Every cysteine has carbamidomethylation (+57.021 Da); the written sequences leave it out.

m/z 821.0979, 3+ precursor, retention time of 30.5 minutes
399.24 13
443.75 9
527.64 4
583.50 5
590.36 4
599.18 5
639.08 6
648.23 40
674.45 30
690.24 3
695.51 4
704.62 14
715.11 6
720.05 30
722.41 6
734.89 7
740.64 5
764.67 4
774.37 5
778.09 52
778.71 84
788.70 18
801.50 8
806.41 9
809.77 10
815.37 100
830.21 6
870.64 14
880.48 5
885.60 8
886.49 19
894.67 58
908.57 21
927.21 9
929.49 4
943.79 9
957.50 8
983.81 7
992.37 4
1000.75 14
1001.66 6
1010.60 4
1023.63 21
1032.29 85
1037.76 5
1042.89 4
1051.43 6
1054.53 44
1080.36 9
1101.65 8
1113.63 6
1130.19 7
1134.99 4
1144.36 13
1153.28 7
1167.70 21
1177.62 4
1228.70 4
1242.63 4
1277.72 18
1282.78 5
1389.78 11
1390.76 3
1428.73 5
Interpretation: ELRPLIGEDRDIPAPDVNTGQR 99%
Precursor error: -0.1 ppm | Explained intensity: 66% | Peptide ends: one end was not made by the enzyme | Residues the ladder does not order: E1-R3, G7-E8, P15-D16, V17-G20
Fragment annotation: y6 = 674.45, y8 = 886.49, y8++ = 443.75, y9 = 957.50, y10 = 1054.53, y11 = 1167.70, y12 = 1282.78, y13++ = 720.05, y16++ = 870.64, y17++ = 927.21, y18++ = 983.81, y19++ = 1032.29, b3 = 399.24, b6 = 722.41, b8 = 908.57, b9 = 1023.63, b10++ = 590.36, b11++ = 648.23, b12++ = 704.62, b14++ = 788.70, b16++ = 894.67, b20++ = 1080.36, b21++ = 1144.36, b11-NH3 = 1277.72, b12-H2O = 1389.78, b16-H2O++ = 885.60, p-H2O+++ = 815.37

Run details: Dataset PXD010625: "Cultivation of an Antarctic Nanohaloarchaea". Sample conditions: run type: fraction series; organism: Candidatus Nanohaloarchaeum antarcticus with Halorubrum lacusprofundi (enrichment co-culture); material: cells (whole cell protein extract); extract: SDS-PAGE gel slice, in-gel trypsin digest; fraction: gel slice 52-95 kDa. The peptides result from digestion with trypsin. Acquisition was done on Orbitrap Fusion Lumos. Fragments were measured at unit resolution, so match them within 0.5 m/z.